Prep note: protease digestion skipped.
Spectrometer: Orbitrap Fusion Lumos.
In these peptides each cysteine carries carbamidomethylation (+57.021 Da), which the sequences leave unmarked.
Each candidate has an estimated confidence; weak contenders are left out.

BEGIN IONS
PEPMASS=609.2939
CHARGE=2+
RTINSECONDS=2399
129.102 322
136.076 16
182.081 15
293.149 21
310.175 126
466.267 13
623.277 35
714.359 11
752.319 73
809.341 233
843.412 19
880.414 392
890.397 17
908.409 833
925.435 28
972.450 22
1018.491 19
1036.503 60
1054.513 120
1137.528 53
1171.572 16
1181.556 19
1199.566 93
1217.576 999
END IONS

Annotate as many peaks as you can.
m/z 182.081: y1 +Y
m/z 310.175: y2 +K
m/z 466.267: y4 +GV
m/z 623.277: b5
m/z 752.319: b6 +E
m/z 809.341: b7 +G
m/z 908.409: b8 +V
m/z 1036.503: b9 +K
m/z 293.149: y2-NH3
m/z 890.397: b8-H2O
m/z 1018.491: b9-H2O
m/z 880.414: a8
m/z 1217.576: precursor
m/z 136.076: immonium Y

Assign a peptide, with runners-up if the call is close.
(pyro)-QPREEEGVKY
How sure: 99%

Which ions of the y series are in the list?
y1, y2 and y4.

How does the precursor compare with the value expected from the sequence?
Using the theoretical m/z of 609.2935, one obtains an error of +0.7 ppm.

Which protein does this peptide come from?
DEP domain-containing mTOR-interacting protein (DEPTOR, Q8TB45, Homo sapiens), residues 152 to 161.